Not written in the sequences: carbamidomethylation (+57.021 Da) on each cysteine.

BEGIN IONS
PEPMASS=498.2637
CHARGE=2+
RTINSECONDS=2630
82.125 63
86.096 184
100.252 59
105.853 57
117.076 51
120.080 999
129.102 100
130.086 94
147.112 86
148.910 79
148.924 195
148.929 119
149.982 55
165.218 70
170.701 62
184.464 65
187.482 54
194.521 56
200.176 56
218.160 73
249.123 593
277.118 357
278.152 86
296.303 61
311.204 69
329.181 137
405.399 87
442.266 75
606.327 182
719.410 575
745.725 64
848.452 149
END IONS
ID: FELSQLMK (0.99)
PTMs: none | Elemental formula: C45H74N10O13S | Calculated monoisotopic mass: 994.5158 Da | Precursor mass error: -2.9 ppm | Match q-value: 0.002 | Observed mass: 994.513 Da
Assigned peaks: {"imm(L/I)": 86.096, "imm(F)": 120.080, "y1-H2O+": 129.102, "y1-NH3+": 130.086, "y1+": 147.112, "a2+": 249.123, "b2+": 277.118, "y2+": 278.152, "int(LSQ)": 329.181, "int(LSQL)": 442.266, "y5+": 606.327, "y6+": 719.410, "y7+": 848.452}

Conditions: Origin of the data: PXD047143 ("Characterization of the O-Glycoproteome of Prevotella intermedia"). Biological source: Prevotella intermedia ATCC 25611 = DSM 20706. Experimental condition: strain: ATCC 25611. Digest: trypsin. Acquired on Orbitrap Fusion Lumos.